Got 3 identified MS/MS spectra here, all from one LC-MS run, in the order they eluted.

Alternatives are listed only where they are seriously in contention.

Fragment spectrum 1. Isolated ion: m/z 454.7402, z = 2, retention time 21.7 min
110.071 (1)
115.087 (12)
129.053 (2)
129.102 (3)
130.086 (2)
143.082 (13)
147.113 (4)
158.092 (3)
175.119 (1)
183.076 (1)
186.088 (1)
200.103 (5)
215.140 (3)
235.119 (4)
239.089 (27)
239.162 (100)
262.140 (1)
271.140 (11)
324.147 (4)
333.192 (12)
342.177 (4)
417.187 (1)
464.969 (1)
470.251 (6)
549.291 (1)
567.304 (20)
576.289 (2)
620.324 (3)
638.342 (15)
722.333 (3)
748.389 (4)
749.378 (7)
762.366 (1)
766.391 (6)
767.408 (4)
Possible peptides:
- AAQAPHWK (prob. 99%)
Interpreted peaks:
110.071 (1) immonium H
115.087 (12) a(2)+
129.053 (2) ?
129.102 (3) y(1)-H2O+
130.086 (2) y(1)-NH3+
143.082 (13) b(2)+
147.113 (4) y(1)+
158.092 (3) ?
175.119 (1) ?
183.076 (1) ?
186.088 (1) ?
200.103 (5) int AQ
215.140 (3) ?
235.119 (4) int PH
239.089 (27) ?
239.162 (100) ?
262.140 (1) ?
271.140 (11) b(3)+
324.147 (4) int HW
333.192 (12) y(2)+
342.177 (4) b(4)+
417.187 (1) ?
464.969 (1) ?
470.251 (6) y(3)+
549.291 (1) y(4)-H2O+
567.304 (20) y(4)+
576.289 (2) b(6)+
620.324 (3) ?
638.342 (15) y(5)+
722.333 (3) ?
748.389 (4) ?
749.378 (7) y(6)-NH3+
762.366 (1) b(7)+
766.391 (6) ?
767.408 (4) ?

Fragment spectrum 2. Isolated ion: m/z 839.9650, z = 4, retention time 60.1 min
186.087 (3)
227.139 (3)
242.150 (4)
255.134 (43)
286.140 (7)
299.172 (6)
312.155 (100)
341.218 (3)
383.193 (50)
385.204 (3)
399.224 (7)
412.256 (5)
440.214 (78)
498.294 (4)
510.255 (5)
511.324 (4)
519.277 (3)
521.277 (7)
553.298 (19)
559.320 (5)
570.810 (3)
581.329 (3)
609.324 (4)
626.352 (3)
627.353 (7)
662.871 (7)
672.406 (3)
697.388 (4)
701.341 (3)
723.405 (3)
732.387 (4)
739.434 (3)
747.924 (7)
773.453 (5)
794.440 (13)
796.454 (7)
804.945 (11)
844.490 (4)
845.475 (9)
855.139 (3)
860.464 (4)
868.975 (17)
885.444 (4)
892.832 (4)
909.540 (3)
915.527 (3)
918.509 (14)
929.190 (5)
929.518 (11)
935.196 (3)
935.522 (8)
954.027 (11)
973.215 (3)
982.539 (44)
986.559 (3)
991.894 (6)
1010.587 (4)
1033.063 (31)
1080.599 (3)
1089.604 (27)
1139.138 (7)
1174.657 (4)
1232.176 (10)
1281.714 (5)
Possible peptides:
- LAAGAGLQLVDAVLTGAVQNGLALVRPPGHHGQR (prob. 90%)
Interpreted peaks:
186.087 (3) int GAG
227.139 (3) ?
242.150 (4) int AGL
255.134 (43) ?
286.140 (7) int VDA
299.172 (6) int GLQ
312.155 (100) ?
341.218 (3) int QLV
383.193 (50) ?
385.204 (3) ?
399.224 (7) int LVDA
412.256 (5) int GLQL
440.214 (78) ?
498.294 (4) ?
510.255 (5) ?
511.324 (4) ?
519.277 (3) ?
521.277 (7) y(9)++
553.298 (19) ?
559.320 (5) ?
570.810 (3) y(10)++
581.329 (3) ?
609.324 (4) ?
626.352 (3) ?
627.353 (7) y(11)++
662.871 (7) y(12)++
672.406 (3) ?
697.388 (4) ?
701.341 (3) ?
723.405 (3) ?
732.387 (4) ?
739.434 (3) ?
747.924 (7) y(14)++
773.453 (5) ?
794.440 (13) ?
796.454 (7) ?
804.945 (11) y(15)++
844.490 (4) ?
845.475 (9) ?
855.139 (3) ?
860.464 (4) y(16)-NH3++
868.975 (17) y(16)++
885.444 (4) y(8)+
892.832 (4) ?
909.540 (3) ?
915.527 (3) ?
918.509 (14) y(17)++
929.190 (5) ?
929.518 (11) ?
935.196 (3) ?
935.522 (8) ?
954.027 (11) y(18)++
973.215 (3) ?
982.539 (44) y(19)++
986.559 (3) ?
991.894 (6) y(29)+++
1010.587 (4) ?
1033.063 (31) y(20)++
1080.599 (3) b(12)+
1089.604 (27) y(21)++
1139.138 (7) y(22)++
1174.657 (4) y(23)++
1232.176 (10) y(24)++
1281.714 (5) y(25)++
Likely interfering peptide: LLYLLDGMLDGQVNSGIAATPASAAAATLDVAVR (4+, m/z 840.20): 559.320 y(5)+; 672.406 y(6)+; 773.453 y(7)+; 844.490 y(8)+; 915.527 y(9)+; 986.559 y(10)+

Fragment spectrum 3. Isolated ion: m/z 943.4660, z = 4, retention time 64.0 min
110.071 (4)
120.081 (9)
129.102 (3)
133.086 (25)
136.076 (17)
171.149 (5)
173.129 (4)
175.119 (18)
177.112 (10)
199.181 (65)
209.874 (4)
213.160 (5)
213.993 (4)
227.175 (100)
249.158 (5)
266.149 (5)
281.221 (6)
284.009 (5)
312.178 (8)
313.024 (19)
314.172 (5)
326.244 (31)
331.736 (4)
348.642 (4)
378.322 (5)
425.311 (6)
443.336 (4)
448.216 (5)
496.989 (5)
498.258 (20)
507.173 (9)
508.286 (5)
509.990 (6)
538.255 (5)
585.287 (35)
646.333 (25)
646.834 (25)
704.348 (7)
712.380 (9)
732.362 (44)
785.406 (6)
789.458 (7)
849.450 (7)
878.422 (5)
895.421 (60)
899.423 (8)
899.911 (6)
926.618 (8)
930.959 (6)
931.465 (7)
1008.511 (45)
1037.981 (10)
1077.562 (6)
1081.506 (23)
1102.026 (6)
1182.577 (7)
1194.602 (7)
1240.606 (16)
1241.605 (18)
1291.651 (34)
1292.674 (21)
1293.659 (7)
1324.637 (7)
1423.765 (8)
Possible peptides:
- ILVVDWDVHHGQGIQYLFEDDPSVLYFSWHR (prob. 99%)
Interpreted peaks:
110.071 (4) immonium H
120.081 (9) immonium F
129.102 (3) ?
133.086 (25) ?
136.076 (17) immonium Y
171.149 (5) ?
173.129 (4) ?
175.119 (18) y(1)+
177.112 (10) ?
199.181 (65) a(2)+
209.874 (4) ?
213.160 (5) int LV
213.993 (4) ?
227.175 (100) b(2)+
249.158 (5) ?
266.149 (5) ?
281.221 (6) ?
284.009 (5) ?
312.178 (8) y(2)+
313.024 (19) ?
314.172 (5) int VVD
326.244 (31) b(3)+
331.736 (4) ?
348.642 (4) ?
378.322 (5) ?
425.311 (6) b(4)+
443.336 (4) ?
448.216 (5) y(6)++
496.989 (5) ?
498.258 (20) y(3)+
507.173 (9) int FEDD
508.286 (5) ?
509.990 (6) ?
538.255 (5) ?
585.287 (35) y(4)+
646.333 (25) y(10)++
646.834 (25) y(10)++ M+1
704.348 (7) ?
712.380 (9) ?
732.362 (44) y(5)+
785.406 (6) b(14)++
789.458 (7) ?
849.450 (7) b(15)++
878.422 (5) ?
895.421 (60) y(6)+
899.423 (8) y(14)++
899.911 (6) ?
926.618 (8) ?
930.959 (6) b(16)++
931.465 (7) b(16)++ M+1
1008.511 (45) y(7)+
1037.981 (10) ?
1077.562 (6) b(9)+
1081.506 (23) ?
1102.026 (6) ?
1182.577 (7) ?
1194.602 (7) y(9)+
1240.606 (16) b(21)++
1241.605 (18) y(20)-H2O++
1291.651 (34) y(10)+
1292.674 (21) ?
1293.659 (7) ?
1324.637 (7) ?
1423.765 (8) ?

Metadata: Organism: Homo sapiens. Digest: trypsin. Peptide fragmentation: HCD.